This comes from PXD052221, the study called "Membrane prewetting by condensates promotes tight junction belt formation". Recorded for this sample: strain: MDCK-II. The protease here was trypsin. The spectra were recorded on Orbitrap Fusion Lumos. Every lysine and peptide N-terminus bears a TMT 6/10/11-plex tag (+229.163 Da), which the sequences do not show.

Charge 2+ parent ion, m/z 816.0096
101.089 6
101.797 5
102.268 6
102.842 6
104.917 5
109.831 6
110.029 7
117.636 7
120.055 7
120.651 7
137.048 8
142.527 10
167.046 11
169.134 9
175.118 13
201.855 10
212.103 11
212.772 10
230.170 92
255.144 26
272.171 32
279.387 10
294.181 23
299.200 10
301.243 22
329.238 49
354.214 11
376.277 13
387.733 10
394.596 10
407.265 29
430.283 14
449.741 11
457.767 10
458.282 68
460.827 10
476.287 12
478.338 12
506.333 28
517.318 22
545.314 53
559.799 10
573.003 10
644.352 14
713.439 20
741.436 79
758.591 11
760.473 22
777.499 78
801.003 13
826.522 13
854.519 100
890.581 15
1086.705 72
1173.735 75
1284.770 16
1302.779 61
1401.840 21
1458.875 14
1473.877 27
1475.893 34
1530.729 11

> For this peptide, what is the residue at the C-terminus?
R = arginine.

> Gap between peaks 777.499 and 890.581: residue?
Peak-to-peak difference 113.082; matches leucine or isoleucine (L/I), residue mass 113.084.

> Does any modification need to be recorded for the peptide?
No modification to report.

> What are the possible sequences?
VESPVLPPVLVPR, confident

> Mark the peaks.
b6 = 854.519, cleaved tag = 230.170, b5 = 741.436, y7 = 777.499, y11 = 1173.735, y10 = 1086.705, b2 = 458.282, y12 = 1302.779, b3 = 545.314, b1 = 329.238, y2 = 272.171, int PVLP = 407.265, int PPVLV = 506.333, y2-NH3 = 255.144, int PPV = 294.181, a1 = 301.243, a3 = 517.318, y7-NH3 = 760.473, a5 = 713.439, y12-H2O = 1284.770, y8 = 890.581, a2 = 430.283, y1 = 175.118, a6 = 826.522, y3-NH3 = 354.214

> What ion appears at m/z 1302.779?
The ion y12 gives the peak at m/z 1302.779; it corresponds to the last 12 residues (ESPVLPPVLVPR), charge 1+.